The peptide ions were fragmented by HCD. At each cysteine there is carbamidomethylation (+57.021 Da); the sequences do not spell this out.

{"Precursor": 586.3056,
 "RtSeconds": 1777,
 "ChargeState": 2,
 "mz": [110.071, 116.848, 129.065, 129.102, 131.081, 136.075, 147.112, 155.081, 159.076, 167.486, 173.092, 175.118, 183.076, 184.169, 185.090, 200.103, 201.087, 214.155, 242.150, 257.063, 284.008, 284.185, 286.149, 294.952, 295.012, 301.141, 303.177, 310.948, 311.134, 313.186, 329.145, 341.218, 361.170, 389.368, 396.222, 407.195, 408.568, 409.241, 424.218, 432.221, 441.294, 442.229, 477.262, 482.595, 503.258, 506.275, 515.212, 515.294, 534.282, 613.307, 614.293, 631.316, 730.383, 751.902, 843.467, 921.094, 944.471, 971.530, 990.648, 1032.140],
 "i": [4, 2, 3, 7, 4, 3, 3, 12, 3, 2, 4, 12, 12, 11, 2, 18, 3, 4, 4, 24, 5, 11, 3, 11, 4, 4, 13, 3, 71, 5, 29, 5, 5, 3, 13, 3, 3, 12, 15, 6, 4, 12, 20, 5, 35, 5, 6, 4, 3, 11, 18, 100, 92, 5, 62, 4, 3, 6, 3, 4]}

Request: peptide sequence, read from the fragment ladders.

At charge 2+, a precursor m/z of 586.3056 gives a neutral mass of 1170.597 Da.

Reading from the C-terminal end, the y series starts at water plus a proton (19.018):
y1 175.118: +156.100 = R
y2 303.177: +128.059 = Q
y3 432.221: +129.044 = E
y4 503.258: +71.037 = A
y5 631.316: +128.058 = Q
y6 730.383: +99.067 = V
y7 843.467: +113.084 = L/I
y8 971.530: +128.063 = Q
Subtracting the last y ion from MH+: 200.07 = a gap (could be A + E, in either order)

Stepping through the b ions from the N-terminus, beginning from a proton (1.007):
b2 201.087: +200.080 = a gap (could be A + E, in either order)
b3 329.145: +128.058 = Q
b4 442.229: +113.084 = L/I

So far the sequence reads [200.080]QLVQAEQR, with masses in place of the unread parts. L stands for leucine or isoleucine, which have the same mass.

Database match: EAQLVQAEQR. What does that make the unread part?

200.080: EA, 200.080 by calculation
The whole peptide comes to 1170.599 Da, against 1170.597 measured.

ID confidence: 99%
Assignments: 173.092 a2, 175.118 y1, 183.076 b2-H2O, 200.103 int. AQ, 201.087 b2, 214.155 int. QL-CO, 242.150 int. QL, 286.149 y2-NH3, 303.177 y2, 311.134 b3-H2O, 313.186 int. AQL, 329.145 b3, 341.218 int. QLV, 424.218 b4-H2O, 432.221 y3, 442.229 b4, 477.262 y8-H2O²⁺, 503.258 y4, 613.307 y5-H2O, 614.293 y5-NH3, 631.316 y5, 730.383 y6, 843.467 y7, 971.530 y8